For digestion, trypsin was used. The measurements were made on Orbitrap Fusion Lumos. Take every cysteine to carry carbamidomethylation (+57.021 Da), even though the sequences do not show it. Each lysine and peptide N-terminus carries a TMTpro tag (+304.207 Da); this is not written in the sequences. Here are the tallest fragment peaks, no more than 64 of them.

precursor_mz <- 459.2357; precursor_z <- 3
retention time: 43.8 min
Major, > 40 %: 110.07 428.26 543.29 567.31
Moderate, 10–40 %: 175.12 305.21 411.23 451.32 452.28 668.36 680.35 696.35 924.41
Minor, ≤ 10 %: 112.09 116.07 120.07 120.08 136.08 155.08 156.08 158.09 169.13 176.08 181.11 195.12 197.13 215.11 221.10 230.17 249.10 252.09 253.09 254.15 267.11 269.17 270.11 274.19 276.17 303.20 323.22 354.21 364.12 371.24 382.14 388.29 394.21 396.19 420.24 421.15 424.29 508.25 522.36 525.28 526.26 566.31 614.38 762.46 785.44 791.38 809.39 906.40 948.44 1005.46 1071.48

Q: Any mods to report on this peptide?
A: The answer is no.

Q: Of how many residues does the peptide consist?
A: A total of 9 residues.

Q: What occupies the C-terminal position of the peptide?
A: Residue: arginine (R).

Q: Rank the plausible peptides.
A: FDEHDGPVR
Estimated probability: 99%

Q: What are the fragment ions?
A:
mz,ion
175.12,y1
274.19,y2
371.24,y3
428.26,y4
543.29,y5
680.35,y6
809.39,y7
924.41,y8
452.28,b1
567.31,b2
696.35,b3
948.44,b5
1005.46,b6
158.09,y1-17
354.21,y3-17
411.23,y4-17
525.28,y5-18
526.26,y5-17
791.38,y7-18
396.19,y7-18^2
906.40,y8-18
424.29,a1
668.36,a3
155.08,int(GP)
169.13,int(PV-28)
197.13,int(PV)
249.10,int(EH-18)
253.09,int(HD)
254.15,int(GPV)
267.11,int(EH)
270.11,int(DGP)
364.12,int(DEH-18)
382.14,int(DEH)
110.07,immonium H
112.09,immonium R-17
120.08,immonium F
305.21,whole tag

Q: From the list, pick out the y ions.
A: y1, y2, y3, y4, y5, y6, y7 and y8.

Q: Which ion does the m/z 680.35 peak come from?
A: The peak at m/z 680.35 belongs to y6, i.e. the last 6 residues (HDGPVR), charge 1+.

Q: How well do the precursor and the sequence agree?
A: From the calculated m/z, 459.2357, an error of 0.0 ppm follows.